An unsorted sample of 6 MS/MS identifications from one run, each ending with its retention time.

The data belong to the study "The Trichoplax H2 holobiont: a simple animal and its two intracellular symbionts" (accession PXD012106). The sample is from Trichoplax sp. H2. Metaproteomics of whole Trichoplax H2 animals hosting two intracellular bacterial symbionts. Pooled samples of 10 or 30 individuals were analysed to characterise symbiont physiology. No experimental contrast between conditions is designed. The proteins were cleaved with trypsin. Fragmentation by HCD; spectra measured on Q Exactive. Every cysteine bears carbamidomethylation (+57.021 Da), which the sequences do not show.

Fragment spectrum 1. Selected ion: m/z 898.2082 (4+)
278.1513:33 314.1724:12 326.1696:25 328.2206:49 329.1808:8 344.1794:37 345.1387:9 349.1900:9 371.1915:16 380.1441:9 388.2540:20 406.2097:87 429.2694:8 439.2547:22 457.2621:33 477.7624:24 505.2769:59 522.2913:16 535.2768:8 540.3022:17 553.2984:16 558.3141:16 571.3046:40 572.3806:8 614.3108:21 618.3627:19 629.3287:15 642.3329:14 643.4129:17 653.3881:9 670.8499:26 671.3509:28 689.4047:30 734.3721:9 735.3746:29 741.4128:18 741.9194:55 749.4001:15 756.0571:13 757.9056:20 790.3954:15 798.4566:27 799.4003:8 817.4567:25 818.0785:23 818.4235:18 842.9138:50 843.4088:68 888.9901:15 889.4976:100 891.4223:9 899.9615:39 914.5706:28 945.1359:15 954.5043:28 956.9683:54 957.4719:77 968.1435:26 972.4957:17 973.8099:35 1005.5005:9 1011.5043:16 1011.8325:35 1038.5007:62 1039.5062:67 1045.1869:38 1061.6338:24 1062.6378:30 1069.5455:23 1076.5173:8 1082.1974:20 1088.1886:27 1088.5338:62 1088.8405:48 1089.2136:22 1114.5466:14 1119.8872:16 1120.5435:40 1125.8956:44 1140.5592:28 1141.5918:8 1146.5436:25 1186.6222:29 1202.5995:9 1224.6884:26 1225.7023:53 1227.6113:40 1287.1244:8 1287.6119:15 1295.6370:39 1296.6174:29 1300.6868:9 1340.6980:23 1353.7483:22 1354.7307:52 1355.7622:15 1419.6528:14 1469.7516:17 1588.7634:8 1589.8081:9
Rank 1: TILETLSNKGELNTYDLSQELSADHQAIVGAMK, 99%
Annotated peaks: y2 = 278.15 | int(LET-H2O) = 326.17 | b3 = 328.22 | int(LNT) = 329.18 | int(LET) = 344.18 | int(SQE) = 345.14 | y3 = 349.19 | int(QEL) = 371.19 | int(TYD) = 380.14 | y4 = 406.21 | a4 = 429.27 | b4-H2O = 439.25 | b4 = 457.26 | y9(2+) = 477.76 | y5 = 505.28 | y10(2+) = 535.28 | b5-H2O = 540.30 | b5 = 558.31 | y12(2+) = 614.31 | y6 = 618.36 | b6-H2O = 653.39 | y13(2+) = 670.85 | y13(2+) isotope = 671.35 | y7 = 689.40 | y14(2+) = 735.37 | b14-NH3(2+) = 749.40 | b14(2+) = 757.91 | y15-H2O(2+) = 790.40 | y15(2+) = 799.40 | y8 = 817.46 | y16(2+) = 842.91 | y16(2+) isotope = 843.41 | y9 = 954.50 | y18(2+) = 956.97 | y18(2+) isotope = 957.47 | y27(3+) = 973.81 | y28(3+) = 1011.50 | y28(3+) isotope = 1011.83 | y19(2+) = 1038.50 | y29(3+) = 1045.19 | y10 = 1069.55 | y30(3+) = 1088.19 | y31(3+) = 1125.90 | b11 = 1186.62 | y22(2+) = 1202.60 | y12 = 1227.61 | y24-NH3(2+) = 1287.12 | y24(2+) = 1295.64 | y13 = 1340.70 | y14 = 1469.75
Probable co-eluting peptide: EAIKEYFASLAALGIAK (2+, m/z 898.00): b3 = 314.17 | y4 = 388.25 | b5 = 571.30 | y7 = 643.41 | b6 = 734.37 | y10 = 914.57 | b9 = 1039.51 | y11 = 1061.63
Elution time: 410.6 minutes

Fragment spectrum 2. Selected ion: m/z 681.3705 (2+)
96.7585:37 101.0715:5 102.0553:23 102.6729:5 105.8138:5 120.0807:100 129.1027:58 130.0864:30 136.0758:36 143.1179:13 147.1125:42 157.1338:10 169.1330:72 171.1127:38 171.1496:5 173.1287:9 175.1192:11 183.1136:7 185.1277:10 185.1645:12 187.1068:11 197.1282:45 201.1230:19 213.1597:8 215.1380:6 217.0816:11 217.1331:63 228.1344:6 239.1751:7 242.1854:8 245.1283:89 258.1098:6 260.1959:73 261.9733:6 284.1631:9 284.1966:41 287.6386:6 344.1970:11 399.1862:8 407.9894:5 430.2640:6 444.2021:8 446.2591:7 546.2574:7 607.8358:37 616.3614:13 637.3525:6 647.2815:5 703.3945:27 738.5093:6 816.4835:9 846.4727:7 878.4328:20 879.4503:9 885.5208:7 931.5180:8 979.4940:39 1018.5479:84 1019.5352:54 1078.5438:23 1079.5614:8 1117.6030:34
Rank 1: FPVSDISGLADLK, 99%
Annotated peaks: imm(F) = 120.08 | y1-H2O = 129.10 | y1-NH3 = 130.09 | int(GL-CO) = 143.12 | y1 = 147.11 | int(LA-CO) = 157.13 | int(PV-CO) = 169.13 | int(GL) = 171.11 | int(IS-CO) = 173.13 | int(IS-H2O) = 183.11 | int(LA) = 185.13 | int(VS) = 187.11 | int(PV) = 197.13 | int(IS) = 201.12 | a2 = 217.13 | y2-H2O = 242.19 | b2 = 245.13 | y2 = 260.20 | b3 = 344.20 | int(PVSD) = 399.19 | y4 = 446.26 | b5 = 546.26 | y12(2+) = 607.84 | y6 = 616.36 | y7 = 703.39 | y8 = 816.48 | y9 = 931.52 | y10 = 1018.55 | y11 = 1117.60
Elution time: 262.2 minutes

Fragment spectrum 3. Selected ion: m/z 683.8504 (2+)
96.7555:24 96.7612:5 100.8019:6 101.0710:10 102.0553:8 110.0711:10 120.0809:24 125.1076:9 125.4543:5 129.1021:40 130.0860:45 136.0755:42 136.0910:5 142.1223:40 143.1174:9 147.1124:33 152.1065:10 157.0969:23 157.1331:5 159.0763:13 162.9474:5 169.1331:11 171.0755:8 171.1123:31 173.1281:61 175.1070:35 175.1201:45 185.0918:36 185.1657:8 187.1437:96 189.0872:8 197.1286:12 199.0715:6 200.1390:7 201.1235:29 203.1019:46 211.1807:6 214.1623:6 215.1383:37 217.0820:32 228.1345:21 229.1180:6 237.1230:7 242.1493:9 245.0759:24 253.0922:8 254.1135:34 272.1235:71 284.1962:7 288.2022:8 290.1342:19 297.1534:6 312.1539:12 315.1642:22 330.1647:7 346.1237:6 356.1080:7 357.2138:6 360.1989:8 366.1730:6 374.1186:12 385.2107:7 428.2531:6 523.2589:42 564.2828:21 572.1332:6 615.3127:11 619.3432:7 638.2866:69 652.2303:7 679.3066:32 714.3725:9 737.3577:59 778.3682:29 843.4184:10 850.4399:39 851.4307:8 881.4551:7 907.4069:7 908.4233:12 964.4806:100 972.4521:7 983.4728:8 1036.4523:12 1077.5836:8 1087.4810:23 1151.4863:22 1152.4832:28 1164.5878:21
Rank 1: TTSINLVDYANR, 99%
Annotated peaks: imm(Y) = 136.08 | a2 = 175.11 | y1 = 175.12 | b2-H2O = 185.09 | b2 = 203.10 | b3-H2O = 272.12 | b3 = 290.13 | int(SIN-H2O) = 297.15 | int(SIN) = 315.16 | y3 = 360.20 | b4-H2O = 385.21 | y4 = 523.26 | y5 = 638.29 | y6 = 737.36 | y7 = 850.44 | y8 = 964.48 | y10 = 1164.59
Elution time: 168.1 minutes

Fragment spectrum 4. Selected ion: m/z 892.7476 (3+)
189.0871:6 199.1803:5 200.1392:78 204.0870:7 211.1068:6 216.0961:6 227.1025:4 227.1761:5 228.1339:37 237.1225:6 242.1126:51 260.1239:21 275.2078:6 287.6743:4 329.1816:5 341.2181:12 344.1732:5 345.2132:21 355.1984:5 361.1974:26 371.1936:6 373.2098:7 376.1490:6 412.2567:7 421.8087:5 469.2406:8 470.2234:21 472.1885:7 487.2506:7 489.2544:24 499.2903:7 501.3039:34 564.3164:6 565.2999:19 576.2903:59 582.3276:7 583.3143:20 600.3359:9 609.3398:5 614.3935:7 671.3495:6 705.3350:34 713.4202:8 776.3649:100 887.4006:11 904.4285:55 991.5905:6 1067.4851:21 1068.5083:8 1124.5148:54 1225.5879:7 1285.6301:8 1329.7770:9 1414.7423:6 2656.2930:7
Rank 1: TSAINLLANTYDQM[+15.9949]GYQAESGAWR, 99%
Annotated peaks: b2 = 189.09 | int(LL-CO) = 199.18 | int(IN-CO) = 200.14 | int(NT) = 216.10 | int(LL) = 227.18 | int(IN) = 228.13 | b3-H2O = 242.11 | b3 = 260.12 | int(INL) = 341.22 | y2-NH3 = 344.17 | a4 = 345.21 | b4-H2O = 355.20 | y2 = 361.20 | b4 = 373.21 | int(AINL) = 412.26 | b5-H2O = 469.24 | b5-NH3 = 470.22 | b5 = 487.25 | y4 = 489.25 | y5 = 576.29 | b6-H2O = 582.33 | b6-NH3 = 583.31 | b6 = 600.34 | y6 = 705.34 | b7 = 713.42 | y7 = 776.36 | y8-NH3 = 887.40 | y8 = 904.43 | y9 = 1067.49 | y10 = 1124.51
Elution time: 348.5 minutes

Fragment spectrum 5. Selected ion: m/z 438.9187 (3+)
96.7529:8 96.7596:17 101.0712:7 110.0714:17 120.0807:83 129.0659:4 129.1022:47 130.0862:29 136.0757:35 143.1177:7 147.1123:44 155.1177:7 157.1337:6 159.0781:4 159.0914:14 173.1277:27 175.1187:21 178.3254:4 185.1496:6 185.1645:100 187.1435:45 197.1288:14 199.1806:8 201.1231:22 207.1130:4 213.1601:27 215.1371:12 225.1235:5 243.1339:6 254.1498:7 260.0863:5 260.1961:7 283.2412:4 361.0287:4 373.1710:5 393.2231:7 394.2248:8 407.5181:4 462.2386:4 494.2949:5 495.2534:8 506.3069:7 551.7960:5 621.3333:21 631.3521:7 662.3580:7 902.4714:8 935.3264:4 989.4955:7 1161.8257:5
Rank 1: LVLSDGVHYALK, 99%
Annotated peaks: imm(H) = 110.07 | y1-H2O = 129.10 | y1-NH3 = 130.09 | imm(Y) = 136.08 | y1 = 147.11 | a2 = 185.16 | b2 = 213.16 | int(SDG) = 260.09 | y2 = 260.20 | y7(2+) = 394.22 | y4 = 494.29 | y9(2+) = 495.25 | y10(2+) = 551.80 | y5 = 631.35 | y8 = 902.47 | y9 = 989.50
Probable co-eluting peptide: SGIDIAFR (2+, m/z 439.74): y1 = 175.12 | b4 = 373.17 | y3 = 393.22 | y4 = 506.31 | y5 = 621.33
Elution time: 162.9 minutes

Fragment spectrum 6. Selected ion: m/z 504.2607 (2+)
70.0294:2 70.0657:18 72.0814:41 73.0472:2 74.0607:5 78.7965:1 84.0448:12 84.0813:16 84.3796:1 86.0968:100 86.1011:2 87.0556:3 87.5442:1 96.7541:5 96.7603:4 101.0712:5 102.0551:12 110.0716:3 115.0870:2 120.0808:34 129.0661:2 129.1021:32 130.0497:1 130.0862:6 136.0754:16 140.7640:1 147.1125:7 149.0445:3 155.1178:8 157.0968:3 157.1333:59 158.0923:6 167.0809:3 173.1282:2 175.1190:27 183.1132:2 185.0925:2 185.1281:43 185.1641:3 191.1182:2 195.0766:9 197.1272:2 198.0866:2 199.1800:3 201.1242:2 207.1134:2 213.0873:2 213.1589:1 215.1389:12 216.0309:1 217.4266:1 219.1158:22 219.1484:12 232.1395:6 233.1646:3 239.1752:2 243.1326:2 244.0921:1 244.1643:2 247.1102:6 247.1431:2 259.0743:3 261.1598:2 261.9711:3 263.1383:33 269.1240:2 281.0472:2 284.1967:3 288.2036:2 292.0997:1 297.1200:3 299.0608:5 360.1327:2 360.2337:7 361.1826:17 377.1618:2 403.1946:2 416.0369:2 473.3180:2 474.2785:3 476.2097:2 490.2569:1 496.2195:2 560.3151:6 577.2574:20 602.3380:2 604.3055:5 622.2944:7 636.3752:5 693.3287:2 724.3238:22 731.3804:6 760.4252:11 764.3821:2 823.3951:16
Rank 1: AIVFTDGER, 99%
Annotated peaks: imm(V) = 72.08 | imm(T) = 74.06 | imm(E-H2O) = 84.04 | imm(L/I) = 86.10 | imm(E) = 102.06 | imm(F) = 120.08 | a2 = 157.13 | y1-NH3 = 158.09 | y1 = 175.12 | b2 = 185.13 | int(IV-CO) = 185.16 | int(IV) = 213.16 | int(VF-CO) = 219.15 | int(VF) = 247.14 | b3 = 284.20 | y3 = 361.18 | y7-H2O(2+) = 403.19 | y4 = 476.21 | y5 = 577.26 | y6 = 724.32 | y7 = 823.40
Elution time: 107.0 minutes